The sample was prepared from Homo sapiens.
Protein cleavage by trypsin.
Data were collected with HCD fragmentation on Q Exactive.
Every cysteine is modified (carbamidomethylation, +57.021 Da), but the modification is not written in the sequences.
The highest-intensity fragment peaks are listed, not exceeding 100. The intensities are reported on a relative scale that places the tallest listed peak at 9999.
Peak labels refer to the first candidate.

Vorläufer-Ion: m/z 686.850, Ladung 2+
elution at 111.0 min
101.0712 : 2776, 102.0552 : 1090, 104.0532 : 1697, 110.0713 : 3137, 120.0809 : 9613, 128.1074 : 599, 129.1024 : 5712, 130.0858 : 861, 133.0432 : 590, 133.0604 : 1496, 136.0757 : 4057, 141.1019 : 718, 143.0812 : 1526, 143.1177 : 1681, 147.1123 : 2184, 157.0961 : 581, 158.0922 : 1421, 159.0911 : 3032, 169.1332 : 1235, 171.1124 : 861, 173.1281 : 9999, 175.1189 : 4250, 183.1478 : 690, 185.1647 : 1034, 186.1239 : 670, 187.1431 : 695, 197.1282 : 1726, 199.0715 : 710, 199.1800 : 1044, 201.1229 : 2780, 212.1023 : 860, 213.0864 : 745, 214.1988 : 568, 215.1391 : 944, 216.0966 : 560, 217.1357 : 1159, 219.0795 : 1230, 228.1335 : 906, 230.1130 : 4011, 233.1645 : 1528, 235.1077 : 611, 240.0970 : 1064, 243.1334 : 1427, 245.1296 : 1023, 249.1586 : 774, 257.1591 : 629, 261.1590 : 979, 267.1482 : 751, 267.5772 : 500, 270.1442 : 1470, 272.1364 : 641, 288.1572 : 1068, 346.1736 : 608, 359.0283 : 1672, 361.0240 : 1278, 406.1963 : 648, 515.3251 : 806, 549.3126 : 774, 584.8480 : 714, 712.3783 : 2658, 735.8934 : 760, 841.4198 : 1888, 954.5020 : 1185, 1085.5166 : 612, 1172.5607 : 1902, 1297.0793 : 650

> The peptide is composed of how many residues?
11 residues.

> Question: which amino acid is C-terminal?
Arginine (R)

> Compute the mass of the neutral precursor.
The calculation (m/z − 1.00728) × 2 returns 1371.685 Da.

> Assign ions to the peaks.
175.12 y1 +R
549.31 y4 +FIN
712.38 y5 +Y
841.42 y6 +E
954.50 y7 +L
201.12 b2 +TV
288.16 b3 +S
158.09 y1-NH3
272.14 y2-NH3
270.14 b3-H2O
173.13 a2
215.14 internal LE-CO
217.14 internal ML-CO
219.08 internal SM
228.13 internal IN
233.16 internal FI-CO
243.13 internal LE
245.13 internal ML
261.16 internal FI
406.20 internal LEY
102.06 immonium E
104.05 immonium M
120.08 immonium F
136.08 immonium Y

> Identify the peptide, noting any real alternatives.
- TVSMLEYFINR, probability 0.99

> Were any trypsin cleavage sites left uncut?
Zero missed sites.

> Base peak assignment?
m/z 173.1281 is identified as a2, representing the first 2 residues (TV), charge 1+, minus CO.

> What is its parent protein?
Fatty acyl-CoA reductase 2 (FAR2, Q96K12), residues 387 to 397.